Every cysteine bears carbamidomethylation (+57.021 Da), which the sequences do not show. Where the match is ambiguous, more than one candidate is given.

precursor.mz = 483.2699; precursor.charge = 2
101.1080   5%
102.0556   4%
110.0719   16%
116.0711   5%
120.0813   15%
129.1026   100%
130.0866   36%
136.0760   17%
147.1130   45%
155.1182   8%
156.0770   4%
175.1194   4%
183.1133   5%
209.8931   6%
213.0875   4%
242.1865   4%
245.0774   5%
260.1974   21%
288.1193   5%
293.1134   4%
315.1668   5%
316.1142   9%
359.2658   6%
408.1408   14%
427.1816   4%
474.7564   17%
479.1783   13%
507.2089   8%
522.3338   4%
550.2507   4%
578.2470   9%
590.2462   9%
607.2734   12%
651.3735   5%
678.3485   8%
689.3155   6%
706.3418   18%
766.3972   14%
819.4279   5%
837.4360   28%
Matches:
1. KADEYVIK, almost certain, 99%
Chemical formula: C44H72N10O14
Precursor error: +2.4 ppm
Measured neutral mass: 964.525 Da
Stretches of unproven order: none
Marked peaks: 101.1080 [a1], 102.0556 [immonium E], 129.1026 [y1-H2O], 130.0866 [y1-NH3], 136.0760 [immonium Y], 147.1130 [y1], 183.1133 [b2-NH3], 242.1865 [y2-H2O], 245.0774 [internal-DE], 260.1974 [y2], 293.1134 [internal-EY], 315.1668 [b3], 316.1142 [internal-ADE], 359.2658 [y3], 408.1408 [internal-DEY], 427.1816 [b4-NH3], 474.7564 [p-NH3++], 479.1783 [internal-ADEY], 507.2089 [internal-DEYV], 522.3338 [y4], 590.2462 [b5-NH3], 607.2734 [b5], 651.3735 [y5], 678.3485 [a6], 689.3155 [b6-NH3], 706.3418 [b6], 766.3972 [y6], 819.4279 [b7], 837.4360 [y7]

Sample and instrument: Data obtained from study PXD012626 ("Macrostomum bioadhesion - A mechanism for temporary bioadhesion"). Source organism: Macrostomum lignano. Peptides were produced with Lys-N as the protease. Fragmentation by HCD; spectra measured on Q Exactive.